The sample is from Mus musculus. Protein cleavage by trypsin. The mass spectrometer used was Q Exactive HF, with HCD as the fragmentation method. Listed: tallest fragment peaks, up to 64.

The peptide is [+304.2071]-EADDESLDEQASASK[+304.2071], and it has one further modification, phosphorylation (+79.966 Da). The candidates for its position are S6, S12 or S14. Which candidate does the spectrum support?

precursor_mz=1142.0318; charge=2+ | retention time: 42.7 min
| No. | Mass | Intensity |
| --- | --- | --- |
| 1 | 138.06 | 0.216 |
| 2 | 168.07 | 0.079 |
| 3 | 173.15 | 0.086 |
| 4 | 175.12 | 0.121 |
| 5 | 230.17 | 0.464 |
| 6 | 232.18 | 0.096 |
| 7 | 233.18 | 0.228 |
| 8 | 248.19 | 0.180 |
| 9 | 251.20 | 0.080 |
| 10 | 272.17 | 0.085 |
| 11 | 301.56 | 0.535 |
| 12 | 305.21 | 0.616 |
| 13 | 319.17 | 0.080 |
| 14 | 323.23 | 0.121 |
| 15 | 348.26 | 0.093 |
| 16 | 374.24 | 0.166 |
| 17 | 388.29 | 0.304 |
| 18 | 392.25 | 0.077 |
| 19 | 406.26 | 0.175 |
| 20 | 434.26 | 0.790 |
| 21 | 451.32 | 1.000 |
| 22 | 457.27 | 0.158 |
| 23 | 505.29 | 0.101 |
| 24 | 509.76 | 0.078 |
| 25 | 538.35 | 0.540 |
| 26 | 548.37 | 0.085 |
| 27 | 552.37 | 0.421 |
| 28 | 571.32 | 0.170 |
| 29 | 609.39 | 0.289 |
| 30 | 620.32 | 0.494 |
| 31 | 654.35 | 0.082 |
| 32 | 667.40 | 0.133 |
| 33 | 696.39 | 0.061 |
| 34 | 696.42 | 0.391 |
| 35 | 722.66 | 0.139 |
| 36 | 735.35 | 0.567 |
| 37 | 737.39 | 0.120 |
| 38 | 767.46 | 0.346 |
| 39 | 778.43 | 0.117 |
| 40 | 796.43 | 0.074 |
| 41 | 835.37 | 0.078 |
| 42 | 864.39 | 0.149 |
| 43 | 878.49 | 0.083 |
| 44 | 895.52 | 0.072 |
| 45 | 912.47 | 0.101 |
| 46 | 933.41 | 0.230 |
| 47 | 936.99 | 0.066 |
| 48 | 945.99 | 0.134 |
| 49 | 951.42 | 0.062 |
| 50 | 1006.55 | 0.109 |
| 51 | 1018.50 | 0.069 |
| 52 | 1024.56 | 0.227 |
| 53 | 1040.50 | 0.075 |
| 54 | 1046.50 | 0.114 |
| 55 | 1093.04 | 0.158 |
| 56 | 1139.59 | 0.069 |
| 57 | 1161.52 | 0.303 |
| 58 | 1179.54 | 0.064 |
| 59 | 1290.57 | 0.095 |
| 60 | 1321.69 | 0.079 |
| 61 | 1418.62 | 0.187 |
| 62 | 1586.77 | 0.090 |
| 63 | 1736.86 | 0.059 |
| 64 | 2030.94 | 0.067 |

y4 at 696.42, y5 at 767.46 and y7 at 1024.56 can be matched with the modification on S6, but not with it on S12. S6, not S14, is consistent with y2 at 538.35, y4 at 696.42 and y5 at 767.46. The modification is on S6: [+304.2071]-EADDES[+79.9663]LDEQASASK[+304.2071].

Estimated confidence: 99%
Matched peaks:
  451.32 y1
  538.35 y2
  609.39 y3
  696.42 y4
  767.46 y5
  895.52 y6
  1024.56 y7
  1139.59 y8
  434.26 b1
  505.29 b2
  620.32 b3
  735.35 b4
  864.39 b5
  878.49 y6-NH3
  1006.55 y7-H2O
  1321.69 y10-H3PO4
  933.41 b6-H3PO4
  1046.50 b7-H3PO4
  1161.52 b8-H3PO4
  1290.57 b9-H3PO4
  1418.62 b10-H3PO4
  406.26 a1
  1093.04 precursor-H3PO4 2+
  305.21 intact tag